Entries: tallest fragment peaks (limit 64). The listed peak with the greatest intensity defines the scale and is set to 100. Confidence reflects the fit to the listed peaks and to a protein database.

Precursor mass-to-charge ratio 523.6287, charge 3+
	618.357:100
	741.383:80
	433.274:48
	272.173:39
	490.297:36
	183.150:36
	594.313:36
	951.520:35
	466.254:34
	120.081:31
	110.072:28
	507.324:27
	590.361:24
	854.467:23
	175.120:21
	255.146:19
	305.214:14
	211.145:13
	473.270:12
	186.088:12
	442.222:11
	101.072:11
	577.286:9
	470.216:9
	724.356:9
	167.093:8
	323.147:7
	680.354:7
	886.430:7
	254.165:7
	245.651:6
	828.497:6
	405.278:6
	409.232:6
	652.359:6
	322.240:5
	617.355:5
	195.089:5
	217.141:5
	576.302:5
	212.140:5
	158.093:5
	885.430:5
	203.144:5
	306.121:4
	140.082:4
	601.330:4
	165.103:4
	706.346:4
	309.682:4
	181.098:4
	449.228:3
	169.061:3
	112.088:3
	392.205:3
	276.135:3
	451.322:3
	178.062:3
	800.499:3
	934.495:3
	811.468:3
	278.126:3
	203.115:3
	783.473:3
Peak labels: b3 = 618.357; y6 = 741.383; b1 = 433.274; y2 = 272.173; b2 = 490.297; int(PL-CO) = 183.150; y5 = 594.313; y8 = 951.520; y4 = 466.254; Imm-F = 120.081; Imm-H = 110.072; a3 = 590.361; y7 = 854.467; y1 = 175.120; y2-NH3 = 255.146; tag ion = 305.214; int(PL) = 211.145; b2-NH3 = 473.270; int(GQ) = 186.088; Imm-Q = 101.072; y5-NH3 = 577.286; int(FQGH) = 470.216; y6-NH3 = 724.356; int(GH-CO) = 167.093; int(QGH) = 323.147; int(PLFQGH) = 680.354; b5 = 828.497; a1 = 405.278; y3 = 409.232; int(GH) = 195.089; y1-NH3 = 158.093; b3-NH3 = 601.330; y4-NH3 = 449.228; Imm-R-NH3 = 112.088; y3-NH3 = 392.205; int(FQ) = 276.135; a5 = 800.499; y8-NH3 = 934.495; b5-NH3 = 811.468
First choice: (tmtpro)-QGQPLFQGHPR, probability 0.99
Modifications: a TMTpro tag on the N-terminus
Calculated mass: 1567.8544 Da
Mass error: +6.3 ppm
Share of listed intensity explained: 84%
Backbone bonds with an ion: 10 of 10
Protein match: Collagen alpha-5(VI) chain (Col6a5, A6H584)
Taxon: Mus musculus
Precursor neutral mass: 1567.864 Da
Stretches of unproven order: none

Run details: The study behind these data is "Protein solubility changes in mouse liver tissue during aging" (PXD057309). Sample origin: Mus musculus. Recorded for this sample: run type: fraction series; material: liver; fraction: 40. The digesting enzyme was trypsin. Fragmentation by HCD; spectra measured on Orbitrap Exploris 480.